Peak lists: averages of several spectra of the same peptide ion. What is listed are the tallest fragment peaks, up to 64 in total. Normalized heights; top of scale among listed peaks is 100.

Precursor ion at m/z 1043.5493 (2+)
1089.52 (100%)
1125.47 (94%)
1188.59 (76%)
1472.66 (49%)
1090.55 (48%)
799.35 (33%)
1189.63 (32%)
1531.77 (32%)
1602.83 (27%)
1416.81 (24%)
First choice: EVIAAADEVVGSIDKEELAK
Assignment confidence: probable
Molecular formula: C90H152N22O34 | Monoisotopic mass: 2085.0841 Da | Matched intensity: 72% | Order taken from the database: E1-A5, G11-K20
Explained peaks: y10 1089.52 | y11 1188.59 | y10 isotope 1090.55 | b8 799.35 | y11 isotope 1189.63 | y14 1531.77 | y15 1602.83 | y13 1416.81

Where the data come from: Taxonomy: Zea mays. Fragmentation by HCD. The fragment scans are low resolution (about ±0.5 m/z).